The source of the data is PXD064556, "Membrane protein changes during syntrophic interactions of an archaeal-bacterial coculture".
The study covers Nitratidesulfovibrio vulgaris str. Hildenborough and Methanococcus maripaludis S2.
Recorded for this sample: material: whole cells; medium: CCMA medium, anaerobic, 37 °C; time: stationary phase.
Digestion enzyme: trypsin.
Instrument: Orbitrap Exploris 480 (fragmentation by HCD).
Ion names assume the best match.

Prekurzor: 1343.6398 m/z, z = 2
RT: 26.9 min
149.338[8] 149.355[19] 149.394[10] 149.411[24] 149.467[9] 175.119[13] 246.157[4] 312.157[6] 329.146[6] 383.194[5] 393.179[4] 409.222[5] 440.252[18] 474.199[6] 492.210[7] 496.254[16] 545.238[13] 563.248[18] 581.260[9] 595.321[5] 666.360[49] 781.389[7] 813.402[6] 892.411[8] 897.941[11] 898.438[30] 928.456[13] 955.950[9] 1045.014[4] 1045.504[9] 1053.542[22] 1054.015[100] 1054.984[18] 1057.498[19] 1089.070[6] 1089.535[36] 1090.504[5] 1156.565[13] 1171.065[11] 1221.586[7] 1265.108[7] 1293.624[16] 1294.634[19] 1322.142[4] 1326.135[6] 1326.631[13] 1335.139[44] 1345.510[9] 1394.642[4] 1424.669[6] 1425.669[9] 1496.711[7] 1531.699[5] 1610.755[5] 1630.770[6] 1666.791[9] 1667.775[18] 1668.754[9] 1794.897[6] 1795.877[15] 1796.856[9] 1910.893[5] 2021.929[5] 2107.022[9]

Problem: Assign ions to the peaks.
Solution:
175.119 → y1
246.157 → y2
312.157 → int PVD
329.146 → b4-H2O
383.194 → int APVD
409.222 → y3
440.252 → int PVDK
492.210 → b5-H2O
496.254 → y4
563.248 → b6-H2O
581.260 → b6
595.321 → y5
666.360 → y6
781.389 → y7
892.411 → b9
897.941 → y16^2+
928.456 → y8
1057.498 → y9
1156.565 → y10
1293.624 → y11
1294.634 → y11 iso1
1335.139 → prec-NH3^2+
1424.669 → y12
1425.669 → y12 iso1

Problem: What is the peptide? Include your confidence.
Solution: GTSTYAPVDKGNAMHVEFDAVSYAR (confidence 99%)

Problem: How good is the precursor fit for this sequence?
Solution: The expected m/z is 1343.6319, making the error +5.9 ppm.

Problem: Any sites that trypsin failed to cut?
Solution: The number of missed sites is 1: after K10.

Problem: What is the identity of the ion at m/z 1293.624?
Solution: The peak at m/z 1293.624 is the ion y11, which here means the last 11 residues (HVEFDAVSYAR), charge 1+.